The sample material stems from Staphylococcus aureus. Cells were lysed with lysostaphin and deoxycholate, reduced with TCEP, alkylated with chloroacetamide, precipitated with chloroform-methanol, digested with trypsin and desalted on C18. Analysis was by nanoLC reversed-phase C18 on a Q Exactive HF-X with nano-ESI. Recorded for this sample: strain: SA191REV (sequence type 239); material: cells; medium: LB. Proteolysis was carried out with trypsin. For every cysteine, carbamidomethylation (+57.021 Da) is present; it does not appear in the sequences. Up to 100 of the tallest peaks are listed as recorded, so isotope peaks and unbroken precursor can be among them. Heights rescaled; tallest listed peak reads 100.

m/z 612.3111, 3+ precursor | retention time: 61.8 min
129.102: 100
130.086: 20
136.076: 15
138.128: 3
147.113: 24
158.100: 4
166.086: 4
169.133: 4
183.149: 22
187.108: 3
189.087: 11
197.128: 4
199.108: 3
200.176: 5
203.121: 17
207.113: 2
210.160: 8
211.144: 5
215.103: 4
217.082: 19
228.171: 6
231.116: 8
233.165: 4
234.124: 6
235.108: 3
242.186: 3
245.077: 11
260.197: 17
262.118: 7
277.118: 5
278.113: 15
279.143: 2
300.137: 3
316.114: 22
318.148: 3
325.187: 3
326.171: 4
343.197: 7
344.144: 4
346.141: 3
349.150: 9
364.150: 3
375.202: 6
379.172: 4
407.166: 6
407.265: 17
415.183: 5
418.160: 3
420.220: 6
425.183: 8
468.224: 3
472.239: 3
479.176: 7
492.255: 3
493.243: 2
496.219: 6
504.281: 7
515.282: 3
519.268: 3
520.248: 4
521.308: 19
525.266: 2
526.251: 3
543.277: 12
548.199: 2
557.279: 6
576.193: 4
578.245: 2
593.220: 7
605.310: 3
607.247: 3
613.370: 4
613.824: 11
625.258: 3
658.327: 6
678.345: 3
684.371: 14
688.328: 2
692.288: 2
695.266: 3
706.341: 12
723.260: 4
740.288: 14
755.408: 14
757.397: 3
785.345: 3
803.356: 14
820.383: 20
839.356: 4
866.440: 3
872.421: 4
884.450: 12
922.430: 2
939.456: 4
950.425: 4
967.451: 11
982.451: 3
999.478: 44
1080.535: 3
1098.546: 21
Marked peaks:
420.220	y4
557.279	y5
279.143	y5^2+
658.327	y6
757.397	y7
872.421	y8
407.166	b4-NH3
519.268	b5-H2O
520.248	b5-NH3
Match: QGTHLPVMVDVTHSTGR 90%
Monoisotopic mass: 1833.9156 Da | Precursor error: -2.2 ppm | Bonds covered: 5 of 16 | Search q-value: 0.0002 | Precursor neutral mass: 1833.911 Da